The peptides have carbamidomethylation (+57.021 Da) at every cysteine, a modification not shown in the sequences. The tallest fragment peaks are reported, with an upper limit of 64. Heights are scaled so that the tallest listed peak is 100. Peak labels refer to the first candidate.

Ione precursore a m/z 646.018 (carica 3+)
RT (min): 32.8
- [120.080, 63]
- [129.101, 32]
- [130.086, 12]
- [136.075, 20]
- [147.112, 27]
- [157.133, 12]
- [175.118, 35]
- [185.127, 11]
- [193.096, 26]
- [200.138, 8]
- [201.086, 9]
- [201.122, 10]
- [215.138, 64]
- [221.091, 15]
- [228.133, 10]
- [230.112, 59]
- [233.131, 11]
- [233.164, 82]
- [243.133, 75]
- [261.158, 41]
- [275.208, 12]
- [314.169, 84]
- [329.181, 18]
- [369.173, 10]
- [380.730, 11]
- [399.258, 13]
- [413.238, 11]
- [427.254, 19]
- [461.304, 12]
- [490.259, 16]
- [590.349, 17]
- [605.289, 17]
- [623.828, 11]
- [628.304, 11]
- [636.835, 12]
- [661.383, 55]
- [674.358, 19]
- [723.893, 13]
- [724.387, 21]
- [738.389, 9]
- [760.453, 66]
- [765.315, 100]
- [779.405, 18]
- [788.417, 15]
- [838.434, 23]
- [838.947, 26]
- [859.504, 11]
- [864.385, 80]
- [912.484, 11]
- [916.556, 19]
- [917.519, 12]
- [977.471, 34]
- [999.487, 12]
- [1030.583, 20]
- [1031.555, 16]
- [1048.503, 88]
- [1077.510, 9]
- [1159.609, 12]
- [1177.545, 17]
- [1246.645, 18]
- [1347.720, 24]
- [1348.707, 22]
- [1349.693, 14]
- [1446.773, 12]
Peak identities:
ion	m/z
y1 +K	147.112
y2 +K	275.208
y4 +SV	461.304
y5 +E	590.349
y6 +A	661.383
y7 +V	760.453
y7^2+	380.730
y8 +V	859.504
y9 +G	916.556
y10 +N	1030.583
y11 +E	1159.609
y12 +S	1246.645
y12^2+	623.828
y13 +T	1347.720
y13^2+	674.358
y14 +V	1446.773
y14^2+	723.893
y16^2+ +TQ	838.434
b2 +IF	261.158
b4 +TQ	490.259
b10	1077.510
y1-18	129.101
y1-17	130.086
y15-17^2+	779.405
a2	233.164
int(TQV)	329.181
Imm-F	120.080
Peptide candidates:
1. IFTQVTSENGVVAESVKK	99%
PTMs: none; Intensity explained: 40%; Bond coverage: 14 of 17; From protein: MATH domain-containing protein (pqn-87, G2HK03); Residues: 889-906; Species: Caenorhabditis elegans; Neutral mass: 1935.032 Da

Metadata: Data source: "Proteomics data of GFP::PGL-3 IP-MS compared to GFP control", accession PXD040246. Species of origin: Caenorhabditis elegans. The protease here was trypsin. These are HCD spectra acquired on Orbitrap Exploris 480.